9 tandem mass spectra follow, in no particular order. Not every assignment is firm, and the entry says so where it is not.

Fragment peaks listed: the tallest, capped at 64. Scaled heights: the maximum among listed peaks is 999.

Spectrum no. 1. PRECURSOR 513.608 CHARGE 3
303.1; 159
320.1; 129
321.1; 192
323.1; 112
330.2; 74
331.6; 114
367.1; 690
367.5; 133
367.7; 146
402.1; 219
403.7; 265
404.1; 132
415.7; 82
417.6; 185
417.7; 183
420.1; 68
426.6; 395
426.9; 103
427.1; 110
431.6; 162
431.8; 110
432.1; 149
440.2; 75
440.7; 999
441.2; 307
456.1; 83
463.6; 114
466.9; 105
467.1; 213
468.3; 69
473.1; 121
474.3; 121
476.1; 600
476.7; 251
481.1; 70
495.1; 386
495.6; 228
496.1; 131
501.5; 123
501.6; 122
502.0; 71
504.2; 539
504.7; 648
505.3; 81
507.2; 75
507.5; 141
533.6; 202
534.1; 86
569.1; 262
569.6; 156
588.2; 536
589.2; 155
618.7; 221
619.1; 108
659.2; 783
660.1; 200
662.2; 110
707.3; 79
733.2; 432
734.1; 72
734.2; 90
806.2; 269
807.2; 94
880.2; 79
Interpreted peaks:
* 303.1 = y2
* 330.2 = y6 2+
* 331.6 = b2 2+
* 367.1 = b3 2+
* 402.1 = y3
* 403.7 = y7 2+
* 440.7 = b4 2+
* 473.1 = y4
* 476.1 = b5 2+
* 533.6 = b6 2+
* 569.1 = b7 2+
* 588.2 = y5
* 589.2 = y5 isotope
* 618.7 = b8 2+
* 659.2 = y6
* 660.1 = y6 isotope
* 662.2 = b2
* 733.2 = b3
* 734.1 = b3 isotope
* 806.2 = y7
* 807.2 = y7 isotope
Rank 1: (tmtpro)-K(glut)DAFADAVQR
Estimated probability: 0.90
Lower-ranked matches: -

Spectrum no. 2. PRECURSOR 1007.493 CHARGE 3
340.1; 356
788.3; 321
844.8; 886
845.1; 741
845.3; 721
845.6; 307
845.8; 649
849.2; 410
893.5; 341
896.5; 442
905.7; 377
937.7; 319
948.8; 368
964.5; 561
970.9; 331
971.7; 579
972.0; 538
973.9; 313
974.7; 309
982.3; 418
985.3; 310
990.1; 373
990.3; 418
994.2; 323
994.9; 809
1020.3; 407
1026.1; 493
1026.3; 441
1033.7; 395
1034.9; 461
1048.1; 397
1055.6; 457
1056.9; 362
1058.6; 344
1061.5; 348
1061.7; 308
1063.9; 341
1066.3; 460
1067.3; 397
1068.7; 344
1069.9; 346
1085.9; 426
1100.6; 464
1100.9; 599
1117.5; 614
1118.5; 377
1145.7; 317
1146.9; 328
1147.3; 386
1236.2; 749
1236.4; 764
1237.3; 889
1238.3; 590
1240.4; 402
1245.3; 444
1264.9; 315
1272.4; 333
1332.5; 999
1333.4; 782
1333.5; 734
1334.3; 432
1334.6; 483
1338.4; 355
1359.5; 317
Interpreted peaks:
* 844.8 = b12 2+
* 893.5 = b13 2+
* 1236.4 = b8
* 1245.3 = b20 2+
* 1332.5 = y13
Rank 1: (tmtpro)-VTEDENDEPIEIPSEDDGTVLLSTV
Estimated probability: 0.60
Lower-ranked matches: another sequence or form, 0.40

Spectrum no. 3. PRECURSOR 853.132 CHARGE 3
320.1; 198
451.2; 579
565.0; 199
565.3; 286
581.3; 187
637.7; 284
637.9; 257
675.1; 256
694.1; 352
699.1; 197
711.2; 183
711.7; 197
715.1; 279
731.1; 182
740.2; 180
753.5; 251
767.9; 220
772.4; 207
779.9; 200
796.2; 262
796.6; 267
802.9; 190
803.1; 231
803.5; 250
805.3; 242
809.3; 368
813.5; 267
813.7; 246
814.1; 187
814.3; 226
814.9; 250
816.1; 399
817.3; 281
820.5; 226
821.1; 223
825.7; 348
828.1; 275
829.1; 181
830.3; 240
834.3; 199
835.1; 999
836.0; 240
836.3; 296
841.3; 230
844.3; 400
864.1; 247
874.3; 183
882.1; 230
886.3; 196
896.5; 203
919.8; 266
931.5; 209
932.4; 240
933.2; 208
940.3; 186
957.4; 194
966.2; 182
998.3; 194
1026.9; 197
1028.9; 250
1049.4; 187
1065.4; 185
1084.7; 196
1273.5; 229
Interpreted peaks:
* 451.2 = y1
* 565.3 = y2
* 581.3 = b7 2+
* 637.7 = b8 2+
* 694.1 = y3
* 699.1 = y8 2+
* 711.2 = b9 2+
* 772.4 = b4
* 828.1 = y10 2+
* 932.4 = b12 2+
* 1065.4 = y5
Rank 1: (tmtpro)-LIQLMEEIM(ox)AEK(gg)ENK(tmtpro)
Estimated probability: 0.35
Lower-ranked matches: another sequence or form, 0.65

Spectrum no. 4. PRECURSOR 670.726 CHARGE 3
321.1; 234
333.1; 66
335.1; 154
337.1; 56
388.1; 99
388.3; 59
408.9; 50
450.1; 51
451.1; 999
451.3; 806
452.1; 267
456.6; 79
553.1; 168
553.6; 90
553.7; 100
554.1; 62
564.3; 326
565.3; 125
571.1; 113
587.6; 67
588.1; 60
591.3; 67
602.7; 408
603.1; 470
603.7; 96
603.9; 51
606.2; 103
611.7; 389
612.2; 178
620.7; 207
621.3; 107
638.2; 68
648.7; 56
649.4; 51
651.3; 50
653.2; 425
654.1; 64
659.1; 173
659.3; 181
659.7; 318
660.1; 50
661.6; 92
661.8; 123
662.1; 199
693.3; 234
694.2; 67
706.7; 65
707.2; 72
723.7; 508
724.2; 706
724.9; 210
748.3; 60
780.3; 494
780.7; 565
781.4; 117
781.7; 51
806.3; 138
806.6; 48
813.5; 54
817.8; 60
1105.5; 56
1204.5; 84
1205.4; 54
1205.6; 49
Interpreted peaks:
* 451.1 = y1
* 553.1 = b7 2+
* 564.3 = y2
* 565.3 = y2 isotope
* 603.1 = b8 2+
* 659.7 = b9 2+
* 693.3 = y3
* 694.2 = y3 isotope
* 724.2 = b10 2+
* 748.3 = b5
* 780.7 = b11 2+
* 806.3 = y4
* 1105.5 = b7
* 1204.5 = b8
* 1205.4 = b8 isotope
Rank 1: (tmtpro)-DAASVDK(glut)VLELK(tmtpro)
Estimated probability: 0.90
Lower-ranked matches: -

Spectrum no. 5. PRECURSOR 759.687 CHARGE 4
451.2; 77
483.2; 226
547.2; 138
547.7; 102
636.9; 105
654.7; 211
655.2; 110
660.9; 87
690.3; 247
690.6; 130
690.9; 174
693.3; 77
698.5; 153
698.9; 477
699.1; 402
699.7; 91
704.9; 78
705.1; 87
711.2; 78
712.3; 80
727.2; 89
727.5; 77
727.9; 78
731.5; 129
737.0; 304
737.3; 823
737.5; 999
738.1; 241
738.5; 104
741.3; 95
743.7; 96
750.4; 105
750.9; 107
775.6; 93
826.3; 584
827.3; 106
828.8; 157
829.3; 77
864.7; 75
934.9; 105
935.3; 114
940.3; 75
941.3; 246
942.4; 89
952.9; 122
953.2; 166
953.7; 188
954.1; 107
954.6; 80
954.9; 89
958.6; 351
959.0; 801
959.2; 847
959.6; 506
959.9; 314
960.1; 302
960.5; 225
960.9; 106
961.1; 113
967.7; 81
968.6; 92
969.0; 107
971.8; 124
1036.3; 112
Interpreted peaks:
* 451.2 = y1
* 690.3 = b7 2+
* 699.1 = b11 3+
* 712.3 = y3
* 737.5 = b1
* 826.3 = y4
* 827.3 = y4 isotope
* 828.8 = y9 2+
* 864.7 = y10 2+
* 941.3 = y5
* 942.4 = y5 isotope
Rank 1: (tmtpro)-K(tmtpro)LNESQAPK(tmtpro)ADN(deam)NFNK(tmtpro)
Estimated probability: 0.55
Lower-ranked matches: (tmtpro)-K(tmtpro)LNESQAPK(tmtpro)ADNN(deam)FNK(tmtpro), 0.35

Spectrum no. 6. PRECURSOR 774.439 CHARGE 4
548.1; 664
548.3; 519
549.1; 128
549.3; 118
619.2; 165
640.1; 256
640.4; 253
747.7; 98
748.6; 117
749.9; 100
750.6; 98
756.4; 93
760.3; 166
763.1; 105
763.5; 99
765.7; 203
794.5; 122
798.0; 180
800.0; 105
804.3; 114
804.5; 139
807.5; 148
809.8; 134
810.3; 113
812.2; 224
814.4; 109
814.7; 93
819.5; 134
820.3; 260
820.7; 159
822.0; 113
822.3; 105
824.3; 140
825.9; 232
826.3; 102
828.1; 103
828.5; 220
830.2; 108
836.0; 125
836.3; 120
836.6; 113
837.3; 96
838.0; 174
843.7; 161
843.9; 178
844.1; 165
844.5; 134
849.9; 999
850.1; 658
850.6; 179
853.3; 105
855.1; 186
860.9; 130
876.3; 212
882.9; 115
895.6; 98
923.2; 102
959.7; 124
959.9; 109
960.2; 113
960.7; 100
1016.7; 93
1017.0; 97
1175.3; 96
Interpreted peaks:
* 548.1 = y2
* 619.2 = y3
* 959.9 = b13 2+ or y12-H2O 2+
* 1016.7 = b14 2+
Rank 1: (tmtpro)-PSQSANVLGEAQK(tmtpro)LNDSQAPK(tmtpro)
Estimated probability: 0.50
Lower-ranked matches: another sequence or form, 0.50

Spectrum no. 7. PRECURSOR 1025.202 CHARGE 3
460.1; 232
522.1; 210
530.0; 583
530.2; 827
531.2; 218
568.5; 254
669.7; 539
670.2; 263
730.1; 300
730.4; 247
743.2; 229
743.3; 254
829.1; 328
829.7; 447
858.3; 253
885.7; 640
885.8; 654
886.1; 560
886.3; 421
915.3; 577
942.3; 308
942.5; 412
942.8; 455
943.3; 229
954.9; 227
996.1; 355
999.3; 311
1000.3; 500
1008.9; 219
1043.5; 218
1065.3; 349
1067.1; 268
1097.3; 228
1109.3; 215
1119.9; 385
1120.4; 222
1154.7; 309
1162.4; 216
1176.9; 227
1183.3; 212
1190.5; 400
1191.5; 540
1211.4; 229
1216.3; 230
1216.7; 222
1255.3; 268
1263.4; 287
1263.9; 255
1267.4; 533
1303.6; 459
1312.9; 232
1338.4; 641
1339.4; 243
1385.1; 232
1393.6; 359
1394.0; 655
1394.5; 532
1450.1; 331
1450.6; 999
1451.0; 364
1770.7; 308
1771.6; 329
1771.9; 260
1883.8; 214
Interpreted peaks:
* 522.1 = y8 2+
* 530.2 = y3
* 531.2 = y3 isotope
* 670.2 = y17 3+ or b10 2+
* 730.1 = y5
* 743.3 = b11 2+
* 829.7 = b13 2+
* 858.3 = y6
* 885.8 = b14 2+
* 915.3 = y7
* 942.8 = b15 2+
* 1043.5 = y8
* 1065.3 = b7
* 1119.9 = y19 2+
* 1190.5 = y9
* 1216.3 = b20 2+
* 1263.4 = b21-H2O 2+
* 1267.4 = b9
* 1303.6 = y10
* 1338.4 = b10
* 1339.4 = b10 isotope
* 1385.1 = b22-NH3 2+ or b22-H2O 2+
* 1394.0 = b22 2+
* 1450.6 = b23 2+
* 1770.7 = b14
* 1771.6 = b14 isotope
* 1883.8 = b15
Rank 1: (tmtpro)-SVDETTQAMAFDGIIFQGQSLK(gg)IR
Estimated probability: 0.90
Lower-ranked matches: -

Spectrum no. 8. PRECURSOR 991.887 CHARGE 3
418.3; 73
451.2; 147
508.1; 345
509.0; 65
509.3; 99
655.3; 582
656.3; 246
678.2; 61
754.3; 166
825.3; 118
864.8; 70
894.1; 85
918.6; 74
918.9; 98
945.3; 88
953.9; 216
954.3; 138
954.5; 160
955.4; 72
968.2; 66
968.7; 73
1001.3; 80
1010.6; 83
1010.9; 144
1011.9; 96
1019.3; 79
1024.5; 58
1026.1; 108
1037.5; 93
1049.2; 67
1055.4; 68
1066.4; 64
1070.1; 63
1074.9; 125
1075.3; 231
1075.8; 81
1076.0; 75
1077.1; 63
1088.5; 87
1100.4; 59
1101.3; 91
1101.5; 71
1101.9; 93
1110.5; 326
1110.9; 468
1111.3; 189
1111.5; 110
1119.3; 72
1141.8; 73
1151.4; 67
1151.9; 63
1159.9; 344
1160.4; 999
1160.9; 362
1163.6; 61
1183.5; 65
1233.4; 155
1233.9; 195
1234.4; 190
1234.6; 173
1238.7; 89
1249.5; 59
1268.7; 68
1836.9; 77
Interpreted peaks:
* 418.3 = b1
* 451.2 = y1
* 508.1 = y2
* 509.0 = y2 isotope
* 655.3 = y3
* 656.3 = y3 isotope
* 678.2 = b3
* 754.3 = y4
* 825.3 = y5
* 945.3 = b14-NH3 2+ or b14-H2O 2+
* 953.9 = b14 2+
* 954.5 = y6
* 955.4 = y6 isotope
* 1010.9 = b15 2+
* 1019.3 = b7
* 1026.1 = y15-H2O 2+
* 1075.3 = b16 2+
* 1101.3 = b17-H2O 2+
* 1110.9 = b17 2+
* 1160.4 = b18 2+
* 1233.9 = b19 2+
* 1249.5 = b9
* 1836.9 = y13-NH3
Rank 1: (tmtpro)-LFIGGLNTETNEK(glut)ALEAVFGK(tmtpro)
Estimated probability: 0.85
Lower-ranked matches: another sequence or form, 0.15

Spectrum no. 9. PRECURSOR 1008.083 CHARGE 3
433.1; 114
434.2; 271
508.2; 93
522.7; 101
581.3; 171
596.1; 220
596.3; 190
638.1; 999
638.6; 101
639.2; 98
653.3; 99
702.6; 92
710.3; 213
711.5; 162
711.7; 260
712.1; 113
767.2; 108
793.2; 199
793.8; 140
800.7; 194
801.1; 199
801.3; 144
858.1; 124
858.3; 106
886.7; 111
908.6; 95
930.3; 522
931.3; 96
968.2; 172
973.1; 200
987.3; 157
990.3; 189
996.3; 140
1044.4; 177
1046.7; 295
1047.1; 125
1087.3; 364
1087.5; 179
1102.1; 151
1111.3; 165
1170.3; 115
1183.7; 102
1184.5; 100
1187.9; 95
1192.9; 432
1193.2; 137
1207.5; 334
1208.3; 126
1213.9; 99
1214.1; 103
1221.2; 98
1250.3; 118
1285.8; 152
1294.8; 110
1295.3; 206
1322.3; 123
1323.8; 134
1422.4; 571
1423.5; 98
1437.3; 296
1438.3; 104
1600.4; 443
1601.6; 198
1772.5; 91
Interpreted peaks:
* 433.1 = b2
* 434.2 = y4
* 581.3 = y5
* 596.1 = b3
* 638.1 = y6
* 653.3 = b4
* 710.3 = b5
* 711.7 = y13 2+
* 767.2 = b6
* 793.2 = y14 2+
* 800.7 = b13 2+
* 801.3 = y7
* 858.1 = y8 or b14 2+
* 886.7 = b15 2+
* 908.6 = y16 2+
* 930.3 = b7
* 931.3 = b7 isotope
* 968.2 = b16 2+
* 973.1 = y9
* 987.3 = b8
* 990.3 = y17 2+
* 1044.4 = b9
* 1046.7 = y19 2+
* 1087.3 = y10
* 1111.3 = b19 2+
* 1192.9 = b20 2+
* 1207.5 = b10
* 1208.3 = b10 isotope
* 1214.1 = y23 2+
* 1250.3 = y11
* 1294.8 = b22 2+
* 1323.8 = b23 2+
* 1422.4 = y13
* 1423.5 = y13 isotope
* 1437.3 = b12
* 1438.3 = b12 isotope
* 1600.4 = b13
* 1772.5 = b15
Rank 1: (tmtpro)-GAYGGGYGGYDDYN(deam)GYNDGYGFGSDR
Estimated probability: 0.90
Lower-ranked matches: -

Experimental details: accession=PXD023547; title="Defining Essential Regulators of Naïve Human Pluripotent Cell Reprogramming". Sample from Homo sapiens. The study identifies regulators of human primed-to-naïve pluripotent stem cell reprogramming using a genome-wide CRISPR screen. The mass spectrometry part uses qPLEX-RIME to compare chromatin-bound interactors of the PRC1.3 subunit PCGF3 in primed cells, primed cells after 48 hours in 5i/L/A reprogramming medium, naïve cells and primed cells lacking PCGF3/5, multiplexed with TMT 16-plex. Dual cross-linking (DSG, formaldehyde), feeder depletion, nuclear chromatin sonication, anti-PCGF3+5 immunoprecipitation, on-bead trypsin digestion, TMT 16-plex labelling (qPLEX-RIME), Orbitrap Fusion Lumos LC-MS/MS; processed in Proteome Discoverer. Sample conditions: material: pluripotent stem cell chromatin; extract: anti-PCGF3+5 chromatin immunoprecipitation (RIME). Proteins were subjected to digestion with trypsin. Note that the data were acquired on Orbitrap Fusion Lumos with CID fragmentation. Fragment masses are of low resolution, good to about 0.5 m/z.